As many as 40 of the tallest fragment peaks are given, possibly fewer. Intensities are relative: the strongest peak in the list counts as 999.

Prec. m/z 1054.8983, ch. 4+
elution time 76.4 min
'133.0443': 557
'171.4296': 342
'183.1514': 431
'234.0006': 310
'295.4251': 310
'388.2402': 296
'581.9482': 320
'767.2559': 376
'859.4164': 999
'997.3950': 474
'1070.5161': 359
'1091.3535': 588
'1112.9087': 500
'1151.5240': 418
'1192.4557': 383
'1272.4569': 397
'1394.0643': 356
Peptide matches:
  YC(+57.02)FGWGC(+57.02)C(+57.02)PLEAATC(+57.02)C(+57.02)DDNSSC(+57.02)C(+57.02)PHEYPVC(+57.02)DVNR (confidence 60%)
Observed mass: 4215.564 Da
Annotation:
mz,ion
133.0443,imm C(cam)
859.4164,y(7)
997.3950,y(16)^2+
1091.3535,b(8)
1151.5240,y(9)
1192.4557,y(19)^2+
1272.4569,y(20)^2+

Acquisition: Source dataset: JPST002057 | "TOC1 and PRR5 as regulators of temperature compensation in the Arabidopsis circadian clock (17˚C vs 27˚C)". The sample originates from Arabidopsis thaliana. Enzyme: trypsin. The mass spectrometer used was Orbitrap Exploris 480, with HCD as the fragmentation method.